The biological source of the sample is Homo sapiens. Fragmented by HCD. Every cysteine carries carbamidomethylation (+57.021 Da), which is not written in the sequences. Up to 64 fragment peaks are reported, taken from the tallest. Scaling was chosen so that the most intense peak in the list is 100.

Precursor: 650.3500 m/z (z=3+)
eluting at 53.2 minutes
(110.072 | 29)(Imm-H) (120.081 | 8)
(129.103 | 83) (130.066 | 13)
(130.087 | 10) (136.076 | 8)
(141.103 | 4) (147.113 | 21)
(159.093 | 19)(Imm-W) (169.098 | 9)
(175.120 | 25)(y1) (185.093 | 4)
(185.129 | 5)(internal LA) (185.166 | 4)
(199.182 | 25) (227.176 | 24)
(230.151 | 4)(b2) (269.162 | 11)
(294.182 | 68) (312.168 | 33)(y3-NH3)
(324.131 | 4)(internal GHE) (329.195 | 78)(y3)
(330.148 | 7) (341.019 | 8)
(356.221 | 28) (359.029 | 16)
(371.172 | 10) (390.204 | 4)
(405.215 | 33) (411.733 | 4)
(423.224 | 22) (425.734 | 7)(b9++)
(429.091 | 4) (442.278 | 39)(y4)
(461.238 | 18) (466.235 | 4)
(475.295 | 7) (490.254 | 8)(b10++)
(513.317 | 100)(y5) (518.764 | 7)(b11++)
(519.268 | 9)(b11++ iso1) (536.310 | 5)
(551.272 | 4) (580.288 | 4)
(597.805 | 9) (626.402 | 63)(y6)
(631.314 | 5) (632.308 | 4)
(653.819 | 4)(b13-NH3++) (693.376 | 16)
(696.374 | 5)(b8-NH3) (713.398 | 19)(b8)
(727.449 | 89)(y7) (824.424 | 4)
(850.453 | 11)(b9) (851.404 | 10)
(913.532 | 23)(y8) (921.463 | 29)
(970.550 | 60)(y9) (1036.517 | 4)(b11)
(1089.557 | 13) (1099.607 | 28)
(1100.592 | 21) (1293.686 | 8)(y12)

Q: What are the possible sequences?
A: KTANGLAGHEGWTIALPGR (confident, 99%)

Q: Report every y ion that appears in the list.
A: y1, y3, y4, y5, y6, y7, y8, y9 and y12.

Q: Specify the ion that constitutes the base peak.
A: m/z 513.317 represents y5, namely the last 5 residues (ALPGR), charge 1+.

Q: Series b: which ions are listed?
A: b2, b8, b9, b10 and b11.